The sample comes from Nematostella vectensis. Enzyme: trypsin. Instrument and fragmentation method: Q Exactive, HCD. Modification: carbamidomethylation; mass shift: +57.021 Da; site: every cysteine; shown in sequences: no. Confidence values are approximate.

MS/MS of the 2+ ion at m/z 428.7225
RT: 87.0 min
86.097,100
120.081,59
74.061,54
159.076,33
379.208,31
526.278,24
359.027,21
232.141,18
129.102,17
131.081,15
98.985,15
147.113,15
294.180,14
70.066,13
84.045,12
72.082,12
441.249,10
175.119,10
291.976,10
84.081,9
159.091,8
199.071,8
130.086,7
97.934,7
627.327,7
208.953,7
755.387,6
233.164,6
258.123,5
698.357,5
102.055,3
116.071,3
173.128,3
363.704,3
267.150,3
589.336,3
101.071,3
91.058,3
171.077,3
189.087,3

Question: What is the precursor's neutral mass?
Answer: The m/z less the proton mass (1.00728), all multiplied by 2, is 855.430 Da.

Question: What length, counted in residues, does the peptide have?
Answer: Peptide length = 7 residues.

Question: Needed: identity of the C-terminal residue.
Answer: K (lysine).

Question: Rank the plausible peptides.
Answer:
  TGAWFFK (0.99)

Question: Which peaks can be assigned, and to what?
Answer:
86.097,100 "none"
120.081,59 "imm(F)"
74.061,54 "a1"
159.076,33 "b2"
379.208,31 "none"
526.278,24 "none"
359.027,21 "none"
232.141,18 "none"
129.102,17 "y1-H2O"
131.081,15 "a2"
98.985,15 "none"
147.113,15 "y1"
294.180,14 "y2"
70.066,13 "none"
84.045,12 "none"
72.082,12 "none"
441.249,10 "y3"
175.119,10 "none"
291.976,10 "none"
84.081,9 "imm(K-NH3)"
159.091,8 "imm(W)"
199.071,8 "none"
130.086,7 "y1-NH3"
97.934,7 "none"
627.327,7 "y4"
208.953,7 "none"
755.387,6 "y6"
233.164,6 "none"
258.123,5 "none"
698.357,5 "none"
102.055,3 "none"
116.071,3 "none"
173.128,3 "none"
363.704,3 "none"
267.150,3 "none"
589.336,3 "none"
101.071,3 "none"
91.058,3 "none"
171.077,3 "none"
189.087,3 "none"

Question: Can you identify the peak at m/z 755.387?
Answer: The ion y6 accounts for m/z 755.387: the last 6 residues (GAWFFK), charge 1+.

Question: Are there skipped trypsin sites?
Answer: No site was missed.

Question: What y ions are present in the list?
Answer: y1, y2, y3, y4 and y6.